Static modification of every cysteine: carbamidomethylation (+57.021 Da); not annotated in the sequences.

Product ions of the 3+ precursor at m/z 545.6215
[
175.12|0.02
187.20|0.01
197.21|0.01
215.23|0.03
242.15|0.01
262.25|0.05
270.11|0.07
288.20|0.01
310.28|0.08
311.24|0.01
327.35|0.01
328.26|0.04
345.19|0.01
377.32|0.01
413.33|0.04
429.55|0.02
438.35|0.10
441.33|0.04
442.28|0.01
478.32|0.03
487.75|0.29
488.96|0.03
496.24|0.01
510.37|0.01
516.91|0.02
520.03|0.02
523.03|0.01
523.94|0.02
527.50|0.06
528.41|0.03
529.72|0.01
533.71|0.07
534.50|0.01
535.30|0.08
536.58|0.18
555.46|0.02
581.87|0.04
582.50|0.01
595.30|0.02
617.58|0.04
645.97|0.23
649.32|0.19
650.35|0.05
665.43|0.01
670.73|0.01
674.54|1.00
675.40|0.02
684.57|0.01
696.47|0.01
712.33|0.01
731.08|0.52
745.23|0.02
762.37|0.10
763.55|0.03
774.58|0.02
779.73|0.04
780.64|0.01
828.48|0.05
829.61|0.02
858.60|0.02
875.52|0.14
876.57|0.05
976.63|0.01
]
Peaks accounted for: 762.37 y6 | 875.52 y7 +L | 438.35 y7++ | 581.87 y10++ +ATD | 617.58 y11++ +A | 645.97 y12++ +G | 674.54 y13++ +G | 731.08 y14++ +I | 487.75 y14+++ | 270.11 b3-H2O | 763.55 y6 isotope | 876.57 y7 isotope
Possible identities:
1. SSIGGAATDLHDHLIK | confident
Formula: C70H115N21O24
Mass error: +0.2 ppm
Source protein: Haloacid dehalogenase-like hydrolase (NWMN_2221, A0A0H3KIF3)
Neutral mass: 1633.843 Da
Order taken from the database: A7-D9, H11-K16

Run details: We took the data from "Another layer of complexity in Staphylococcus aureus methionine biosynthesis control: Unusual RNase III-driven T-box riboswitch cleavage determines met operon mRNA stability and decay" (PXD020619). Species sampled: Staphylococcus aureus subsp. aureus str. Newman. Recorded for this sample: strain: Newman; material: cells; medium: chemically defined medium without methionine; treatment: methionine addition after methionine deprivation; dose: 10 mM methionine; time: 60 min after methionine addition; method: Orbitrap Elite, label-free. Digestion: trypsin. Note that fragmentation was by CID. Fragment tolerance: 0.5 m/z.